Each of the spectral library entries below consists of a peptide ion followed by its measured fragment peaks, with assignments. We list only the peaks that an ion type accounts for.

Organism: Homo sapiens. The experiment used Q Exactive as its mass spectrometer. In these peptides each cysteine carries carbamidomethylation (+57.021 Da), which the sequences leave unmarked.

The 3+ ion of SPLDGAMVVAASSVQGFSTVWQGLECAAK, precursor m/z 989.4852
1681.793 [11] <y15> / 1664.778 [10] <y15-NH3> / 1553.735 [30] <y14> / 1496.719 [9] <y13> /
1349.645 [33] <y12> / 1267.635 [9] <b14-H2O> / 1262.615 [26] <y11> / 1168.571 [7] <b13-H2O> /
1161.566 [25] <y10> / 1099.540 [9] <b12> / 1062.499 [100] <y9> / 1012.507 [23] <b11> /
941.472 [25] <b10> / 876.420 [31] <y8> / 870.435 [45] <b9> / 859.396 [21] <y8-NH3> /
858.412 [6] <y8-H2O> / 852.426 [6] <b9-H2O> / 771.367 [43] <b8> / 753.350 [9] <b8-H2O> /
748.362 [89] <y7> / 691.341 [10] <y6> / 672.297 [22] <b7> / 585.274 [13] <internal-PLDGAM> /
578.256 [27] <y5> / 541.263 [24] <b6> / 523.250 [8] <b6-H2O> / 474.234 [6] <internal-STVW> /
471.239 [36] <internal-VWQG> / 454.228 [6] <internal-PLDGA> / 449.215 [33] <y4> / 413.201 [12] <b4> /
333.154 [8] <internal-QGF> / 326.168 [8] <internal-PLD> / 315.140 [8] <internal-WQ> / 289.185 [10] <y3> /
228.134 [9] <internal-VQ> / 218.149 [12] <y2>
Estimated probability: 0.98

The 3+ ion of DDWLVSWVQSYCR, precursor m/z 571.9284
1085.480 [9] <y8> / 812.371 [20] <y6> / 713.302 [56] <y5> / 696.277 [16] <y5-NH3> /
629.297 [8] <b5> / 585.242 [45] <y4> / 530.227 [17] <b4> / 498.213 [14] <y3> /
417.140 [25] <b3> / 335.150 [13] <y2> / 318.123 [7] <y2-NH3> / 300.169 [7] <internal-WL> /
274.117 [26] <internal-SW> / 272.174 [7] <internal-WL-CO> / 246.124 [10] <internal-SW-CO> / 231.061 [5] <b2> /
213.158 [7] <internal-LV> / 185.165 [5] <internal-LV-CO> / 175.119 [16] <y1> / 159.091 [100] <immonium W> /
136.075 [11] <immonium Y> / 133.042 [5] <immonium C(cam)>
Estimated probability: 0.99

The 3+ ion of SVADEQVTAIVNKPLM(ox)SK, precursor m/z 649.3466
1316.762 [4] <y12> / 1217.690 [13] <y11> / 1116.646 [5] <y10> / 1045.608 [9] <y9> /
932.524 [9] <y8> / 880.462 [14] <y16++> / 848.469 [4] <y16-CH4SO++> / 844.948 [6] <y15++> /
833.455 [10] <y7> / 812.946 [4] <y15-CH4SO++> / 787.933 [5] <y14++ isotope> / 787.429 [3] <y14++> /
723.415 [4] <y13++ isotope> / 722.920 [3] <y13++> / 658.885 [8] <y12++> / 609.347 [9] <y11++> /
591.318 [11] <y5> / 527.323 [4] <y5-CH4SO> / 444.175 [8] <internal-ADEQ> / 373.175 [3] <b4> /
373.133 [6] <internal-DEQ> / 316.114 [6] <internal-ADE> / 286.175 [3] <internal-TAI> / 258.108 [8] <internal-EQ> /
245.076 [6] <internal-DE> / 240.097 [5] <internal-EQ-H2O> / 234.144 [5] <y2> / 217.081 [5] <internal-DE-CO> /
201.123 [6] <internal-VT> / 187.107 [29] <b2> / 187.072 [4] <internal-AD> / 159.112 [100] <a2> /
159.077 [4] <internal-AD-CO> / 147.112 [7] <y1>
Estimated probability: 0.99

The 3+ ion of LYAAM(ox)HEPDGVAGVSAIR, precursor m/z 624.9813
1170.608 [7] <y12> / 1102.459 [10] <b10 isotope> / 1101.469 [12] <b10> / 1041.566 [54] <y11> /
833.363 [7] <b7 isotope> / 832.371 [12] <b7> / 829.490 [18] <y9> / 799.389 [18] <y16++ isotope> /
798.898 [24] <y16++> / 766.884 [7] <y16-CH4SO++> / 673.398 [89] <y7> / 654.339 [7] <y13++> /
602.362 [76] <y6> / 551.238 [8] <b10++> / 545.341 [9] <y5> / 485.180 [8] <internal-AM(ox)HE> /
446.270 [34] <y4> / 327.202 [14] <internal-VAGV> / 277.154 [37] <b2> / 267.108 [12] <internal-HE> /
249.159 [88] <a2> / 185.128 [12] <internal-AI> / 175.119 [35] <y1> / 159.076 [18] <internal-SA> /
157.133 [16] <internal-AI-CO> / 157.096 [10] <internal-GV> / 136.076 [100] <immonium Y> / 129.102 [44] <internal-GV-CO>
Estimated probability: 0.99

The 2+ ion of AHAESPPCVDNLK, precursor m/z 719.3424
1229.586 [35] <y11> / 1178.475 [5] <b11> / 1158.534 [15] <y10> / 1141.515 [5] <y10-NH3> /
1029.496 [20] <y9> / 942.472 [42] <y8> / 845.416 [9] <y7> / 683.825 [16] <y12++> /
569.233 [7] <internal-PPCVD> / 496.214 [14] <b5> / 489.267 [4] <y4> / 475.219 [7] <b9++> /
409.182 [15] <b4> / 374.234 [5] <y3> / 280.140 [31] <b3> / 262.130 [4] <b3-H2O> /
260.195 [4] <y2> / 209.103 [100] <b2> / 181.109 [12] <a2> / 147.113 [15] <y1> /
130.086 [6] <y1-NH3> / 129.102 [10] <y1-H2O> / 110.072 [11] <immonium H>
Estimated probability: 0.99